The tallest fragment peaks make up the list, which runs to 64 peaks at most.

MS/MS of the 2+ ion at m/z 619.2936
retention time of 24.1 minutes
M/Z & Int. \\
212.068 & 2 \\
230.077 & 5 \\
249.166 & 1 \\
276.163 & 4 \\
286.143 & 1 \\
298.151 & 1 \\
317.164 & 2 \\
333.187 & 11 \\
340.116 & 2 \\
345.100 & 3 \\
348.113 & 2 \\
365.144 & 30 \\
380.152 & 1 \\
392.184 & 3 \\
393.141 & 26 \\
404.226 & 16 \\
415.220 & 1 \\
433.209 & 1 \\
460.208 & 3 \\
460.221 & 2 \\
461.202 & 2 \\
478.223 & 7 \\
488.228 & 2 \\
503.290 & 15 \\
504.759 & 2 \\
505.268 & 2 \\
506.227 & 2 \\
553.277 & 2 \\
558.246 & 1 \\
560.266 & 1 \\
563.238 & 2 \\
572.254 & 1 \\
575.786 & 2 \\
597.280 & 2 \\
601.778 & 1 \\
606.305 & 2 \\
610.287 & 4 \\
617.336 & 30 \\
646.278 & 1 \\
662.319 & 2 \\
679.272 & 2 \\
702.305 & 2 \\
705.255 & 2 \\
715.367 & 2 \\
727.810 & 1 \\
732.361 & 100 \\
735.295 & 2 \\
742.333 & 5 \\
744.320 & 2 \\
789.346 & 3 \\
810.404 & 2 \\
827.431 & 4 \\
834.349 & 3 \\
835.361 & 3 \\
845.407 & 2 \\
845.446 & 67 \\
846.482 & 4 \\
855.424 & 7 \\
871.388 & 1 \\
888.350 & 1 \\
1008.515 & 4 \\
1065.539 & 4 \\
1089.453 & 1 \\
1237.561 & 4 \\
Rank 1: DGGYIDNVAGTR (99%)
PTMs: none
Calculated monoisotopic mass: 1236.5735 Da
Explained intensity: 78%
Bonds covered: 9 of 11
Protein match: TonB-dependent receptor (CCNA_03227, A0A0H3CB54)
Taxon: Caulobacter vibrioides
Measured neutral mass: 1236.573 Da
Order taken from the database: D1-G2, T11-R12
Ions assigned:
| m/z | ion |
|---|---|
| 212.07 | b3-H2O |
| 230.08 | b3 |
| 276.16 | y2 |
| 333.19 | y3 |
| 365.14 | a4 |
| 392.18 | internal-YID |
| 393.14 | b4 |
| 404.23 | y4 |
| 503.29 | y5 |
| 504.76 | y9++ |
| 506.23 | b5 |
| 553.28 | y11-NH3++ |
| 610.29 | precursor-H2O++ |
| 617.34 | y6 |
| 732.36 | y7 |
| 735.30 | b7 |
| 827.43 | y8-H2O |
| 834.35 | b8 |
| 845.45 | y8 |
| 1008.52 | y9 |
| 1065.54 | y10 |

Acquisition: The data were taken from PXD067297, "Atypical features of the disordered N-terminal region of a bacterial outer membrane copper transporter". Taxonomy: Caulobacter vibrioides NA1000. Proteins were subjected to digestion with trypsin. The mass spectrometer used for acquisition was timsTOF Pro.